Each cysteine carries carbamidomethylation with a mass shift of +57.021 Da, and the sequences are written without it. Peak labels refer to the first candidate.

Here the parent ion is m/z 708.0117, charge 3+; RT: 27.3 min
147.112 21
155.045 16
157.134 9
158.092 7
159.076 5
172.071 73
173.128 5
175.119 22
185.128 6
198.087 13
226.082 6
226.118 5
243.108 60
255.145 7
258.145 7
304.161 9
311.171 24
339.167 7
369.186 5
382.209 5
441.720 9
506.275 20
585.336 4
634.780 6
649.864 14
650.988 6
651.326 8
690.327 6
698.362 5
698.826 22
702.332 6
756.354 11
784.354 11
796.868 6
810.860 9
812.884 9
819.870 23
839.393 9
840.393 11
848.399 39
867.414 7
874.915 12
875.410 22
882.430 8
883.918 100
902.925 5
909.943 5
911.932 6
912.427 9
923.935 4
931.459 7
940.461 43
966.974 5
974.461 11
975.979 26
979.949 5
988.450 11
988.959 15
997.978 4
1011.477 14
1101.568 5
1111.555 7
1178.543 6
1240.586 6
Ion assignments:
* 147.112 = y1
* 155.045 = b2-NH3
* 157.134 = internal AL-CO
* 172.071 = b2
* 185.128 = internal AL
* 226.082 = b3-NH3
* 243.108 = b3
* 258.145 = y2-H2O
* 339.167 = b4-NH3
* 441.720 = y7++
* 650.988 = y17+++
* 651.326 = y17+++ M+1
* 698.826 = y11++
* 702.332 = parent-NH3+++
* 812.884 = y13++
* 839.393 = y14-H2O++
* 848.399 = y14++
* 874.915 = y15-H2O++
* 875.410 = y15-NH3++
* 882.430 = y7
* 883.918 = y15++
* 923.935 = b17++
* 931.459 = y16-H2O++
* 940.461 = y16++
* 966.974 = y17-H2O++
* 975.979 = y17++
* 979.949 = b18-NH3++
* 988.450 = b18++
* 988.959 = b18++ M+1
* 1011.477 = y8
* 1111.555 = b11
* 1240.586 = b12
Match: GNALAALDRNDEARESYEK [near certain, 99%]
Theoretical neutral mass: 2121.0087 Da
Mass error: +2.2 ppm
Intensity explained: 67%
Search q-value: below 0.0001
Protein's organism: Phaeodactylum tricornutum

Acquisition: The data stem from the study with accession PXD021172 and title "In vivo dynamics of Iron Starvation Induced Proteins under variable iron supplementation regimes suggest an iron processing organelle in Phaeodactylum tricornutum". The sample comes from Phaeodactylum tricornutum. Recorded for this sample: material: cells. Proteolysis was carried out with trypsin. The instrument in this experiment was Q Exactive Plus.